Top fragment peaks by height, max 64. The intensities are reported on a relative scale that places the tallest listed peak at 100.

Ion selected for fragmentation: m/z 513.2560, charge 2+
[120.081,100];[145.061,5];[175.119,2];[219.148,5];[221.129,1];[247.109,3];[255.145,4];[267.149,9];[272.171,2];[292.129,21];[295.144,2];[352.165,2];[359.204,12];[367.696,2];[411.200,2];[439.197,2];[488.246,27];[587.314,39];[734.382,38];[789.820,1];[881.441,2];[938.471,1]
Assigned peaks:
  120.081 imm(F)
  145.061 b(2)
  175.119 y(1)
  255.145 y(2)-NH3
  267.149 internal-FF-CO
  272.171 y(2)
  292.129 b(3)
  295.144 internal-FF
  352.165 internal-GFF
  359.204 y(3)
  367.696 y(6)(2+)
  411.200 a(4)
  439.197 b(4)
  488.246 y(4)
  587.314 y(5)
  734.382 y(6)
  938.471 y(8)
Best match: SGFFVESPR [99%]
Chemical formula: C47H68N12O14 | Calculated monoisotopic mass: 1024.4978 Da | Explained intensity: 96% | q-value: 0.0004 | Order not shown by the fragments: none

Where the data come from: Organism: Mus musculus. Recorded for this sample: material: brain. Enzyme used for proteolysis: trypsin. Spectrometer: Q Exactive.